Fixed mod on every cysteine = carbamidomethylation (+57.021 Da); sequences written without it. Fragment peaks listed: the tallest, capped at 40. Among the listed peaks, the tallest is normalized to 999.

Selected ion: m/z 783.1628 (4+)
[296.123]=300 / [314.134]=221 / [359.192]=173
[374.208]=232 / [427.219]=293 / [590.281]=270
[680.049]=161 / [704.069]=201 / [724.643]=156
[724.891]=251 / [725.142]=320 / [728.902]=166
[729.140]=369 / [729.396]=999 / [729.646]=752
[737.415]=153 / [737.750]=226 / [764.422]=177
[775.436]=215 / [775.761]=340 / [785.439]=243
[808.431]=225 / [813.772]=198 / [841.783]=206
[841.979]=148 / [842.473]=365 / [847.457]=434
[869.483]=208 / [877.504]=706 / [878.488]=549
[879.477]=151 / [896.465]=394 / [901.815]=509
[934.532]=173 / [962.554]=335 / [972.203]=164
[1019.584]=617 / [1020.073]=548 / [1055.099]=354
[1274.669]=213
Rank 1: DTPLYTDNTANGIALLWAPRPFNLRSGR (confidence 90%)
Mods: none | Molecular formula: C140H217N41O41 | Theoretical neutral mass: 3128.6156 Da | Precursor mass error: +2.1 ppm | Matched intensity: 62% | From protein: Pre-mRNA-processing-splicing factor 8 (PRPF8, Q6P2Q9) | Position in protein: 390-417 | Organism: Homo sapiens | Observed mass: 3128.622 Da
Assignments:
mz,ion
296.123,b3-H2O
314.134,b3
374.208,internal-PLY
427.219,b4
590.281,b5
680.049,y18^3+
728.902,y12^2+
729.140,y26^4+
729.396,y26^4+ 13C
729.646,y26^4+ 13C2
737.415,y20^3+
737.750,y20^3+ 13C
775.436,y21^3+
785.439,y13^2+
813.772,y22^3+
841.979,y14^2+
847.457,y23^3+
877.504,y15^2+
901.815,y24^3+
962.554,y17^2+
1019.584,y18^2+
1055.099,y19^2+

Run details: Species: Homo sapiens. Sample details: strain: U2OS; treatment: hydroxyurea; time: 24 h; extract: His10-SUMO-2 conjugate purification (denaturing). Proteolysis: trypsin. Fragmentation was done with HCD.